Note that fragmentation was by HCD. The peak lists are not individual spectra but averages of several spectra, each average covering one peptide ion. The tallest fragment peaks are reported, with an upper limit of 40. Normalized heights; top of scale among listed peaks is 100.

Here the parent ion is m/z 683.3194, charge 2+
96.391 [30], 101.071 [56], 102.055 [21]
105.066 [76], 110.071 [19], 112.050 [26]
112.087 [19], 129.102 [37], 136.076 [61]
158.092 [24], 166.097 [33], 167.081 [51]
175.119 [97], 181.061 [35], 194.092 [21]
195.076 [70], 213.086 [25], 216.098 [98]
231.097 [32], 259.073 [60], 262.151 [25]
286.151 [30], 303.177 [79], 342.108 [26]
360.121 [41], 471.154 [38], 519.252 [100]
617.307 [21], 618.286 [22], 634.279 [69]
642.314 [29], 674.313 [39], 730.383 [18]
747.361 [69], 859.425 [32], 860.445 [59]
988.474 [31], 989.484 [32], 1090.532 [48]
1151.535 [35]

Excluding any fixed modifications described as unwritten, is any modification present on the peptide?
Yes (oxidation on M2).

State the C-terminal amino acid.
It is arginine (R).

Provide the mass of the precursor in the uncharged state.
1364.624 Da; that is (m/z − 1.00728) times 2.

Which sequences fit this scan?
QM[+15.9949]TELLDSEQR - high

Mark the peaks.
a1 (101.071) | Imm-E (102.055) | Imm-R-NH3 (112.087) | y1-NH3 (158.092) | y1 (175.119) | internal-TE-H2O (213.086) | internal-TE (231.097) | b2-NH3 (259.073) | y2-NH3 (286.151) | y2 (303.177) | b3-NH3 (360.121) | y4 (519.252) | y5 (634.279) | p-H2O²⁺ (674.313) | y6 (747.361) | y7 (860.445) | y8 (989.484) | y9 (1090.532)